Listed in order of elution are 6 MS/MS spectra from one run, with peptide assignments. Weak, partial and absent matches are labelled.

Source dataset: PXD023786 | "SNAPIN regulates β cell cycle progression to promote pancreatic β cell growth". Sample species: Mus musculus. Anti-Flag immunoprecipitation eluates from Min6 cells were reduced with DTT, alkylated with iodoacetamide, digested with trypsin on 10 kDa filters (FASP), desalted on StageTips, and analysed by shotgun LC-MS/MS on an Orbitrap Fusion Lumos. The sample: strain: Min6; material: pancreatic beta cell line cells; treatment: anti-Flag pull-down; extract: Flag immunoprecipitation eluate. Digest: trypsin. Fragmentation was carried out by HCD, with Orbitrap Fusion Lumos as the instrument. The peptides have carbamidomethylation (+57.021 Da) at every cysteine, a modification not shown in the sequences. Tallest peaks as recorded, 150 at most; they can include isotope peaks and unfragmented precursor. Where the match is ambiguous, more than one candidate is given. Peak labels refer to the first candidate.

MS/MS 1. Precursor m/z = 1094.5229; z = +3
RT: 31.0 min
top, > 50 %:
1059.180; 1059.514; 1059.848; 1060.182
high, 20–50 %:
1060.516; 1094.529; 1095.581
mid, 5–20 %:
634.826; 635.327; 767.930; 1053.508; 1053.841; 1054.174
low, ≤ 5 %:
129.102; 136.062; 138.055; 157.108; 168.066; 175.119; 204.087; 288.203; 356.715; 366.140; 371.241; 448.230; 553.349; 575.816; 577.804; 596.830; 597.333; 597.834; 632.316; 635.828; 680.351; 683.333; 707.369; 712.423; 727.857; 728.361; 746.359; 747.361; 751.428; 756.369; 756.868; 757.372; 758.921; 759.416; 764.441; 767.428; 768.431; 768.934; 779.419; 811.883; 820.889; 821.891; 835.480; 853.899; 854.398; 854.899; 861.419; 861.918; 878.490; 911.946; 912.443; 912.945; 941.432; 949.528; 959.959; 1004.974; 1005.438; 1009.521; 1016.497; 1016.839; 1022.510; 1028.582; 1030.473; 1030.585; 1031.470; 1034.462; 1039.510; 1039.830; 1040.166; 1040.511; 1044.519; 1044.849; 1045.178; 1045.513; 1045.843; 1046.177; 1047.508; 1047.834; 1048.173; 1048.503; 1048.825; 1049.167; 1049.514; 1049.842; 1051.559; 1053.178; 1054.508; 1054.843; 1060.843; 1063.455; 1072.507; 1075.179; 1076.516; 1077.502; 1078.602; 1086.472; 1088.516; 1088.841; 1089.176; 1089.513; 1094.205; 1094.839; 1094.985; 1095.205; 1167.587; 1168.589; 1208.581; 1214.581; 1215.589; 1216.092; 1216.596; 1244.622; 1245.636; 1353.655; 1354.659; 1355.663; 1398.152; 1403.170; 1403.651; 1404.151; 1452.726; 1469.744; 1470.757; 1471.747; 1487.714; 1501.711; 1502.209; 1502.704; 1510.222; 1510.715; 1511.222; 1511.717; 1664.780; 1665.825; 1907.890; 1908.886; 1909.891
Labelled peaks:
| m/z | ion |
|---|---|
| 175.119 | y1 +R |
| 371.241 | y3 +PV |
| 712.423 | y6 +QGR |
| 356.715 | y6^2 |
| 577.804 | y11^2 |
| 634.826 | y12^2 +N |
| 727.857 | y14^2 +AD |
| 632.316 | b5 |
| 746.359 | b6 +N |
| 1167.587 | b10 |
| 1353.655 | b12 +GE |
| 1452.726 | b13 +V |
| 157.108 | y1-H2O |
| 1009.521 | y10-NH3 |
| 683.333 | y13-H2O^2 |
| 1022.510 | b9-NH3 |
| 1088.516 | p-NH3^3 |
| 635.327 | y12^2 isotope |
| 635.828 | y12^2 2nd isotope |
| 728.361 | y14^2 isotope |
| 747.361 | b6 isotope |
| 1088.841 | p-NH3^3 isotope |
| 1089.176 | p-NH3^3 2nd isotope |
| 1089.513 | p-NH3^3 3rd isotope |
| 1168.589 | b10 isotope |
| 1354.659 | b12 isotope |
| 1355.663 | b12 2nd isotope |
Candidates, best first:
  RPQYSNPPVQGEVMENADNQGAGEQGRPVR with an M+1 precursor (prob. 60%)

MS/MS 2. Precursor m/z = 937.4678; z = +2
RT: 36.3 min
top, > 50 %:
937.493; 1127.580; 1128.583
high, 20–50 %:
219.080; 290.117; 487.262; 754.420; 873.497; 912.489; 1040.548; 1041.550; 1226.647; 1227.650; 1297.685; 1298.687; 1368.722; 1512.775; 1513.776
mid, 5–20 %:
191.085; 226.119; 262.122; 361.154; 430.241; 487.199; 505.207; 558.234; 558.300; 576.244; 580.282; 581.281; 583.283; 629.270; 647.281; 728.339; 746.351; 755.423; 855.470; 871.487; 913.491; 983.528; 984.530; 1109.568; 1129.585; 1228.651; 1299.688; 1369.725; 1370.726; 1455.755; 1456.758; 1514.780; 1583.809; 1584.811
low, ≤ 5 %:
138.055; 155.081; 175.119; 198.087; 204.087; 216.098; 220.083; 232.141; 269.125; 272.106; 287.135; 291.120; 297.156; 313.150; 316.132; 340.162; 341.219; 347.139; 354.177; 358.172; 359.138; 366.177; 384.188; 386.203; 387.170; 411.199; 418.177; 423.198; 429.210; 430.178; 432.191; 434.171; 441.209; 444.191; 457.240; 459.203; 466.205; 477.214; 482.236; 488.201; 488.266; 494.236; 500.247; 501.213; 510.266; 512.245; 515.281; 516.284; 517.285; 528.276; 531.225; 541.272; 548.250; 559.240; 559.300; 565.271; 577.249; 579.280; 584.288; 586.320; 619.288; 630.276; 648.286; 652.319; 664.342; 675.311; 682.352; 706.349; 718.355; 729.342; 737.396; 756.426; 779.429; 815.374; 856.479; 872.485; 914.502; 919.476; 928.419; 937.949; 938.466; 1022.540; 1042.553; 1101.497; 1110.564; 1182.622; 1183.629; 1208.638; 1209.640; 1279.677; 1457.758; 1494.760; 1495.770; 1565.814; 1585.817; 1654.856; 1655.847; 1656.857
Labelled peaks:
| m/z | ion |
|---|---|
| 175.119 | y1 +R |
| 232.141 | y2 +G |
| 430.241 | y4 +PT |
| 487.262 | y5 +G |
| 558.300 | y6 +A |
| 754.420 | y8 +PV |
| 855.470 | y9 +T |
| 912.489 | y10 +G |
| 983.528 | y11 +A |
| 1040.548 | y12 +G |
| 1127.580 | y13 +S |
| 1226.647 | y14 +V |
| 1297.685 | y15 +A |
| 1368.722 | y16 +A |
| 1455.755 | y17 +S |
| 1512.775 | y18 +G |
| 1583.809 | y19 +A |
| 1654.856 | y20 +A |
| 219.080 | b2 +M(ox)A |
| 290.117 | b3 +A |
| 361.154 | b4 +A |
| 418.177 | b5 +G |
| 505.207 | b6 +S |
| 576.244 | b7 +A |
| 647.281 | b8 +A |
| 746.351 | b9 +V |
| 541.272 | y6-NH3 |
| 737.396 | y8-NH3 |
| 1022.540 | y12-H2O |
| 1109.568 | y13-H2O |
| 1208.638 | y14-H2O |
| 1279.677 | y15-H2O |
| 1494.760 | y18-H2O |
| 1565.814 | y19-H2O |
| 155.081 | b2-CH4SO |
| 226.119 | b3-CH4SO |
| 272.106 | b3-H2O |
| 297.156 | b4-CH4SO |
| 354.177 | b5-CH4SO |
| 441.209 | b6-CH4SO |
| 487.199 | b6-H2O |
| 512.245 | b7-CH4SO |
| 558.234 | b7-H2O |
| 583.283 | b8-CH4SO |
| 629.270 | b8-H2O |
| 682.352 | b9-CH4SO |
| 728.339 | b9-H2O |
| 815.374 | b10-H2O |
| 1101.497 | b14-H2O |
| 191.085 | a2 |
| 262.122 | a3 |
| 477.214 | a6 |
| 548.250 | a7 |
| 619.288 | a8 |
| 718.355 | a9 |
| 198.087 | internal AGS-H2O |
| 216.098 | internal AGS |
| 287.135 | internal AAGS |
| 313.150 | internal GPTG |
| 220.083 | b2 isotope |
| 291.120 | b3 isotope |
| 488.201 | b6-H2O isotope |
| 488.266 | y5 isotope |
| 559.240 | b7-H2O isotope |
| 559.300 | y6 isotope |
| 577.249 | b7 isotope |
| 584.288 | b8-CH4SO isotope |
| 630.276 | b8-H2O isotope |
| 648.286 | b8 isotope |
| 729.342 | b9-H2O isotope |
| 755.423 | y8 isotope |
| 756.426 | y8 2nd isotope |
| 856.479 | y9 isotope |
| 913.491 | y10 isotope |
| 914.502 | y10 2nd isotope |
| 984.530 | y11 isotope |
| 1041.550 | y12 isotope |
| 1042.553 | y12 2nd isotope |
| 1110.564 | y13-H2O isotope |
| 1128.583 | y13 isotope |
| 1129.585 | y13 2nd isotope |
| 1209.640 | y14-H2O isotope |
| 1227.650 | y14 isotope |
| 1228.651 | y14 2nd isotope |
| 1298.687 | y15 isotope |
| 1299.688 | y15 2nd isotope |
| 1369.725 | y16 isotope |
| 1370.726 | y16 2nd isotope |
| 1456.758 | y17 isotope |
| 1457.758 | y17 2nd isotope |
| 1495.770 | y18-H2O isotope |
| 1513.776 | y18 isotope |
| 1514.780 | y18 2nd isotope |
| 1584.811 | y19 isotope |
| 1585.817 | y19 2nd isotope |
| 1655.847 | y20 isotope |
| 1656.857 | y20 2nd isotope |
Candidates, best first:
  M(ox)AAAGSAAVSGAGTPVAGPTGR with an M+1 precursor (prob. 99%)
Bonds covered: 18 of 21

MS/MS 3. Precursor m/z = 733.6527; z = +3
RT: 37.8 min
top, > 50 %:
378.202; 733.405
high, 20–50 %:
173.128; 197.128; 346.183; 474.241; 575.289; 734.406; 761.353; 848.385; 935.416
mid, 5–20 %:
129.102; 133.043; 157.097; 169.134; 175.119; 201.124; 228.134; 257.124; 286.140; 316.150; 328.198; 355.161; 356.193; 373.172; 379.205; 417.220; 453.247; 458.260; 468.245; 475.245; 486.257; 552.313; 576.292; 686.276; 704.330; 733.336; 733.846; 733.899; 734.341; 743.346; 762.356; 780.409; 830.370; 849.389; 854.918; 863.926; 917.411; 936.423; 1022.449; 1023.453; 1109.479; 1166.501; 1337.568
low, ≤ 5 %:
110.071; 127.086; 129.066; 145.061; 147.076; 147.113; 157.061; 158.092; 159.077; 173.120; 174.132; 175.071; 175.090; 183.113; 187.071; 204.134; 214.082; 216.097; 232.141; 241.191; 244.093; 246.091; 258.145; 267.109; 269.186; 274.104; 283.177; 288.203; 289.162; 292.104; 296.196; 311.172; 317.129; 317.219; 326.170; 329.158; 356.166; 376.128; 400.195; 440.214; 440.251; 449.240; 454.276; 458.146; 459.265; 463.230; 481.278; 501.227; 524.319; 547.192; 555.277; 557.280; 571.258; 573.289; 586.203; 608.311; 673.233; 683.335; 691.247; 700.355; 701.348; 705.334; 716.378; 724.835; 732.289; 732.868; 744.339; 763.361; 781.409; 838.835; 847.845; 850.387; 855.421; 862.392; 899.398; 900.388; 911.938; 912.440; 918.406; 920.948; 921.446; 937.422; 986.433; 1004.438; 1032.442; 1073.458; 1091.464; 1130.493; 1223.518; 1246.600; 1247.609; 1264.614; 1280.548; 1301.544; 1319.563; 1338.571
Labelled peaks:
| m/z | ion |
|---|---|
| 175.119 | y1 +R |
| 232.141 | y2 +G |
| 289.162 | y3 +G |
| 346.183 | y4 +G |
| 417.220 | y5 +A |
| 474.241 | y6 +G |
| 575.289 | y7 +T |
| 704.330 | y8 +E |
| 761.353 | y9 +G |
| 848.385 | y10 +S |
| 935.416 | y11 +S |
| 1022.449 | y12 +S |
| 1109.479 | y13 +S |
| 1166.501 | y14 +G |
| 1223.518 | y15 +G |
| 1280.548 | y16 +G |
| 1337.568 | y17 +G |
| 201.124 | b2 +SL |
| 316.150 | b3 +D |
| 373.172 | b4 +G |
| 486.257 | b5 +L |
| 573.289 | b6 +S |
| 701.348 | b8 +GA |
| 1032.442 | b12 |
| 158.092 | y1-NH3 |
| 329.158 | y4-NH3 |
| 400.195 | y5-NH3 |
| 557.280 | y7-H2O |
| 743.346 | y9-H2O |
| 830.370 | y10-H2O |
| 917.411 | y11-H2O |
| 1004.438 | y12-H2O |
| 1091.464 | y13-H2O |
| 1319.563 | y17-H2O |
| 847.845 | y21-H2O^2 |
| 183.113 | b2-H2O |
| 355.161 | b4-H2O |
| 468.245 | b5-H2O |
| 555.277 | b6-H2O |
| 683.335 | b8-H2O |
| 900.388 | b10-H2O |
| 173.128 | a2 |
| 458.260 | a5 |
| 129.066 | internal GA |
| 145.061 | internal SG |
| 147.076 | internal SS-CO |
| 157.061 | internal SS-H2O |
| 159.077 | internal TG |
| 175.071 | internal SS |
| 187.071 | internal GE |
| 216.097 | internal SGA |
| 258.145 | internal GLS |
| 274.104 | internal SGE |
| 286.140 | internal LDG |
| 376.128 | internal SGAC |
| 133.043 | Imm-C(cam) |
| 174.132 | a2 isotope |
| 356.166 | b4-H2O isotope |
| 459.265 | a5 isotope |
| 475.245 | y6 isotope |
| 576.292 | y7 isotope |
| 705.334 | y8 isotope |
| 762.356 | y9 isotope |
| 763.361 | y9 2nd isotope |
| 849.389 | y10 isotope |
| 850.387 | y10 2nd isotope |
| 936.423 | y11 isotope |
| 937.422 | y11 2nd isotope |
| 1023.453 | y12 isotope |
| 1338.571 | y17 isotope |
Candidates, best first:
  SLDGLSGACGGGGSSSSGETGAGGGR with an M+1 precursor (prob. 99%)
Bonds covered: 23 of 25

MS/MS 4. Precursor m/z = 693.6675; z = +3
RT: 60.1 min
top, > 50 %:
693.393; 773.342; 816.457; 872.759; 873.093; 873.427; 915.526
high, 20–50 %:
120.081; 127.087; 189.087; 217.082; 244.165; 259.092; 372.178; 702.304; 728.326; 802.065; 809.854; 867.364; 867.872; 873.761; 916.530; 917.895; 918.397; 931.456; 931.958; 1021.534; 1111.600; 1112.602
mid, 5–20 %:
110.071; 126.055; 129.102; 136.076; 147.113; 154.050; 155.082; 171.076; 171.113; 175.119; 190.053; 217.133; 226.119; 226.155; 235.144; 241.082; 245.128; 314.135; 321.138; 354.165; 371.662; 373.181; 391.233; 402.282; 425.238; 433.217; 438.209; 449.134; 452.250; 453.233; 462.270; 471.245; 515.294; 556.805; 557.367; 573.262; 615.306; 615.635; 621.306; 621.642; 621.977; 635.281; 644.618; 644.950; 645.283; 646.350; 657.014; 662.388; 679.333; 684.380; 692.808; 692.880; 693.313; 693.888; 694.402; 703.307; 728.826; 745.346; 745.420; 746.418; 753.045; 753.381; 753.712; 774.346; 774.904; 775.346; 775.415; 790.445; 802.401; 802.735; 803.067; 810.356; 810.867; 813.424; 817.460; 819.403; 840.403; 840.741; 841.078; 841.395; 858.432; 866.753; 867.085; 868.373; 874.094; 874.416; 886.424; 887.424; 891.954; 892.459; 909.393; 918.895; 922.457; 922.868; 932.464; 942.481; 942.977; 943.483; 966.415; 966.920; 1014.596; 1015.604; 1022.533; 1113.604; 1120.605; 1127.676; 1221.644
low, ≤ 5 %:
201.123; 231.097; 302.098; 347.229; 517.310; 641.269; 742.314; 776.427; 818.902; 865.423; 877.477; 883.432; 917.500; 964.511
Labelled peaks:
| m/z | ion |
|---|---|
| 147.113 | y1 +K |
| 244.165 | y2 +P |
| 391.233 | y3 +F |
| 462.270 | y4 +A |
| 662.388 | y6 +SL |
| 790.445 | y7 +Q |
| 877.477 | y8 +S |
| 964.511 | y9 +S |
| 1021.534 | y10 +G |
| 1120.605 | y11 +V |
| 1221.644 | y12 +T |
| 818.902 | y15^2 +YDH |
| 931.456 | y17^2 +PQ |
| 621.306 | y17^3 |
| 217.082 | b2 +SE |
| 314.135 | b3 +P |
| 129.102 | y1-H2O |
| 226.155 | y2-H2O |
| 874.416 | y16-NH3^2 |
| 922.457 | y17-H2O^2 |
| 909.393 | b17-NH3^2 |
| 189.087 | a2 |
| 641.269 | internal PQYDH |
| 742.314 | internal PQYDHT |
| 110.071 | Imm-H |
| 120.081 | Imm-F |
| 136.076 | Imm-Y |
| 621.642 | y17^3 isotope |
| 621.977 | y17^3 2nd isotope |
| 819.403 | y15^2 isotope |
| 931.958 | y17^2 isotope |
| 932.464 | y17^2 2nd isotope |
| 1022.533 | y10 isotope |
Candidates, best first:
  SEPQYDHTVGSSQSLAFPK with an M+1 precursor (prob. 99%)
Bonds covered: 14 of 18

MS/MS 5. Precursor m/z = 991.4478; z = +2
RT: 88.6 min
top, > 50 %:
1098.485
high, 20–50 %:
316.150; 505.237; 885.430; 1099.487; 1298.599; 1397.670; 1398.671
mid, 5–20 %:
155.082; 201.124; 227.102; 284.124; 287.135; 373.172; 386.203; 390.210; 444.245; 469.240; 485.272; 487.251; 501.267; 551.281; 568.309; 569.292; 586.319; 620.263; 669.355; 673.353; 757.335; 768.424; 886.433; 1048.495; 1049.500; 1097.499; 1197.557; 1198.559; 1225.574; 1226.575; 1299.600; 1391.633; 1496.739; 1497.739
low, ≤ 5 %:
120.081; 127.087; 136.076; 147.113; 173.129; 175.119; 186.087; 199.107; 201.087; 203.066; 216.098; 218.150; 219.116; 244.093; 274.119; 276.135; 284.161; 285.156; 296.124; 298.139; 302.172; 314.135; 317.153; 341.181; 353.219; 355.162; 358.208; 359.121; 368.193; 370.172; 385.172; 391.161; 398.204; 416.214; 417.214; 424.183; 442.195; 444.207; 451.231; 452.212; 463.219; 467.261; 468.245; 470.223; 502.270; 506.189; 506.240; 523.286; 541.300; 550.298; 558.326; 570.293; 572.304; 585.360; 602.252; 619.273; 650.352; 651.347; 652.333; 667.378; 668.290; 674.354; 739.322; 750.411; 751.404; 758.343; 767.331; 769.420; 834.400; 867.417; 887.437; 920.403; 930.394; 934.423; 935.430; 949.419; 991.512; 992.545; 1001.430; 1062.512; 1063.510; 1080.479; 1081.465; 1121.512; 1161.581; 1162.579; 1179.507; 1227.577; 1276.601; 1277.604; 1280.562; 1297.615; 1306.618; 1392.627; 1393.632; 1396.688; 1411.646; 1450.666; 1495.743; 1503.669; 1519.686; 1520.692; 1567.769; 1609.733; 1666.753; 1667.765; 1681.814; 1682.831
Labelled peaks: none made
Candidates, best first: not identified

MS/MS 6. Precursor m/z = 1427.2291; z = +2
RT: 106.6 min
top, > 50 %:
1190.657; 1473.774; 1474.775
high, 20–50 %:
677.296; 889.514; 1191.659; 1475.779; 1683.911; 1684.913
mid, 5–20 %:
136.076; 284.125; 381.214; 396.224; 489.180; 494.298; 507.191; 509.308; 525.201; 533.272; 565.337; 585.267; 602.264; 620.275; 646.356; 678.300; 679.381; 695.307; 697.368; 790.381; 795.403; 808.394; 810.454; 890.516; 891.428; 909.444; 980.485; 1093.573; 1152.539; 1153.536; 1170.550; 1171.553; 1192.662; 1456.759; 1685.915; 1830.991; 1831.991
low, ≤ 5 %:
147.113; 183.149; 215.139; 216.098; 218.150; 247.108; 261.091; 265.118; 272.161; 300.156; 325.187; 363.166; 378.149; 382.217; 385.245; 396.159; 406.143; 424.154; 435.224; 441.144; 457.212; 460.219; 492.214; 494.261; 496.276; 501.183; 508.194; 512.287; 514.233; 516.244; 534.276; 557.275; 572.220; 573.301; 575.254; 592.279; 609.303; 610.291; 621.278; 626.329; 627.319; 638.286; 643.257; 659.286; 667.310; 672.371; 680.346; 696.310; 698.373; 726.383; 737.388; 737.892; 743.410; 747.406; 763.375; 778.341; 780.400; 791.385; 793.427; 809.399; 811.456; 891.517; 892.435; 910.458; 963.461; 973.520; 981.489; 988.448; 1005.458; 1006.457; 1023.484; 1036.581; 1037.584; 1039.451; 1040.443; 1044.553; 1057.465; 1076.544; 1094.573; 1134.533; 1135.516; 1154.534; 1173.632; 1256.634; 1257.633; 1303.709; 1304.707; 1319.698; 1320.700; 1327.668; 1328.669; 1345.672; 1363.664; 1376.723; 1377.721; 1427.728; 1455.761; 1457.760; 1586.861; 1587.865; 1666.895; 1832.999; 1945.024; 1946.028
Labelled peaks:
| m/z | ion |
|---|---|
| 147.113 | y1 +K |
| 218.150 | y2 +A |
| 381.214 | y3 +Y |
| 494.298 | y4 +I |
| 565.337 | y5 +A |
| 679.381 | y6 +N |
| 889.514 | y8 +PL |
| 1036.581 | y9 +F |
| 1190.657 | y11 +PG |
| 1319.698 | y12 +E |
| 1376.723 | y13 +G |
| 1473.774 | y14 +P |
| 737.388 | y14^2 |
| 1586.861 | y15 +I |
| 1683.911 | y16 +P |
| 1830.991 | y17 +F |
| 1945.024 | y18 +N |
| 261.091 | b2 +EM |
| 424.154 | b3 +Y |
| 525.201 | b4 +T |
| 638.286 | b5 +L |
| 695.307 | b6 +G |
| 808.394 | b7 +I |
| 909.444 | b8 +T |
| 1023.484 | b9 +N |
| 1170.550 | b10 +F |
| 1173.632 | y11-NH3 |
| 680.346 | y13-NH3^2 |
| 1455.761 | y14-H2O |
| 1456.759 | y14-NH3 |
| 406.143 | b3-H2O |
| 507.191 | b4-H2O |
| 620.275 | b5-H2O |
| 677.296 | b6-H2O |
| 790.381 | b7-H2O |
| 891.428 | b8-H2O |
| 1152.539 | b10-H2O |
| 1363.664 | b12-NH3 |
| 396.159 | a3 |
| 610.291 | a5 |
| 667.310 | a6 |
| 780.400 | a7 |
| 215.139 | internal TL |
| 216.098 | internal TN |
| 247.108 | internal YT-H2O |
| 265.118 | internal YT |
| 272.161 | internal TLG |
| 284.125 | internal PGE |
| 325.187 | internal PLN |
| 363.166 | internal TNF |
| 385.245 | internal TLGI |
| 396.224 | internal PLNA |
| 435.224 | internal YTLG |
| 460.219 | internal TNFP |
| 494.261 | internal PIPGE |
| 509.308 | internal PLNAI |
| 512.287 | internal PGFPL |
| 585.267 | internal PGEPGF |
| 626.329 | internal PGFPLN |
| 672.371 | internal PLNAIY |
| 136.076 | Imm-Y |
| 382.217 | y3 isotope |
| 508.194 | b4-H2O isotope |
| 621.278 | b5-H2O isotope |
| 678.300 | b6-H2O isotope |
| 696.310 | b6 isotope |
| 737.892 | y14^2 isotope |
| 791.385 | b7-H2O isotope |
| 809.399 | b7 isotope |
| 890.516 | y8 isotope |
| 891.517 | y8 2nd isotope |
| 892.435 | b8-H2O isotope |
| 1037.584 | y9 isotope |
| 1153.536 | b10-H2O isotope |
| 1154.534 | b10-H2O 2nd isotope |
| 1171.553 | b10 isotope |
| 1191.659 | y11 isotope |
| 1192.662 | y11 2nd isotope |
| 1320.700 | y12 isotope |
| 1377.721 | y13 isotope |
| 1457.760 | y14-NH3 isotope |
| 1474.775 | y14 isotope |
| 1475.779 | y14 2nd isotope |
| 1587.865 | y15 isotope |
| 1684.913 | y16 isotope |
| 1685.915 | y16 2nd isotope |
| 1831.991 | y17 isotope |
| 1832.999 | y17 2nd isotope |
| 1946.028 | y18 isotope |
Candidates, best first:
  EMYTLGITNFPIPGEPGFPLNAIYAK (prob. 99%)
Bonds covered: 22 of 25